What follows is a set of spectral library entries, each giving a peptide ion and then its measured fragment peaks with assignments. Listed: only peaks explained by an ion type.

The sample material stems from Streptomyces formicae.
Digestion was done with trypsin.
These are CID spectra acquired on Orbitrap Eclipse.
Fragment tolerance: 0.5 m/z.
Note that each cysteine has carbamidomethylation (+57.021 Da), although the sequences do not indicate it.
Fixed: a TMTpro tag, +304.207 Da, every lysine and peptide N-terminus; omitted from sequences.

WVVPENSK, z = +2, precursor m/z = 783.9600
[451.27 5] "y1+",
[463.34 6] "a1+",
[491.29 18] "b1+",
[538.36 4] "y2+",
[562.49 2] "a2+",
[590.34 28] "b2+",
[591.33 3] "b2+ iso1",
[652.43 6] "y3+",
[653.34 2] "y3+ iso1",
[661.50 3] "a3+",
[689.48 73] "b3+",
[774.88 8] "p-H2O++",
[878.54 100] "y5+",
[879.53 12] "y5+ iso1",
[915.45 4] "b5+",
[977.58 23] "y6+",
[978.44 2] "y6+ iso1",
[1029.55 2] "b6+",
[1076.63 23] "y7+",
[1077.59 3] "y7+ iso1",
[1116.60 3] "b7+"
Reliability: 0.99

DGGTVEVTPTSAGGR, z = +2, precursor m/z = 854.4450
[420.26 35] "b1+",
[447.28 3] "y5+",
[477.32 6] "b2+",
[534.19 4] "b3+",
[617.27 5] "b4-H2O+",
[628.31 9] "y7-NH3+",
[635.32 11] "b4+",
[645.36 33] "y7+",
[716.45 4] "b5-H2O+",
[734.41 18] "b5+",
[746.34 24] "y8+",
[747.33 3] "y8+ iso1",
[863.45 20] "b6+",
[962.53 25] "b7+",
[963.48 3] "b7+ iso1",
[974.49 22] "y10+",
[975.38 2] "y10+ iso1",
[1045.51 13] "b8-H2O+",
[1063.59 33] "b8+",
[1064.52 3] "b8+ iso1",
[1073.53 12] "y11+",
[1074.62 3] "y11+ iso1",
[1174.56 7] "y12+",
[1231.66 11] "y13+",
[1261.66 4] "b10+",
[1270.58 4] "y14-H2O+",
[1288.64 100] "y14+",
[1289.54 17] "y14+ iso1",
[1348.67 2] "b11+",
[1419.73 2] "b12+",
[1476.66 2] "b13+",
[1533.68 9] "b14+",
[1534.72 5] "b14+ iso1"
Reliability: 0.99

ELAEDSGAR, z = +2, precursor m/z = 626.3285
[353.13 3] "y7++",
[390.18 82] "y4+",
[391.22 3] "y4+ iso1",
[434.24 12] "b1+",
[505.24 12] "y5+",
[519.32 2] "a2+",
[547.38 5] "b2+",
[590.36 2] "a3+",
[617.33 20] "p-H2O++",
[634.39 3] "y6+",
[705.40 3] "y7+",
[747.41 14] "b4+",
[818.41 12] "y8+",
[862.48 100] "b5+",
[863.45 9] "b5+ iso1",
[949.53 3] "b6+",
[1006.59 2] "b7+",
[1077.57 8] "b8+"
Reliability: 0.99

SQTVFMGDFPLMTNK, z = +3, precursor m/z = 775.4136
[451.26 97] "y1+",
[452.23 27] "y1+ iso1",
[504.27 56] "y6++",
[565.29 72] "y2+",
[566.34 24] "y2+ iso1",
[585.73 24] "b8++",
[659.27 64] "b9++",
[666.39 100] "y3+",
[667.44 33] "y3+ iso1",
[708.32 35] "b10++",
[720.39 66] "b4+",
[721.35 17] "b4+ iso1",
[764.45 17] "b11++",
[829.93 31] "b12++",
[867.43 30] "b5+",
[868.44 19] "b5+ iso1",
[880.86 68] "b13++",
[989.49 19] "y6-H2O+",
[990.52 19] "y6-NH3+",
[1007.55 74] "y6+",
[1008.55 48] "y6+ iso1",
[1170.54 41] "b8+",
[1171.59 36] "b8+ iso1",
[1317.57 79] "b9+"
Reliability: 0.99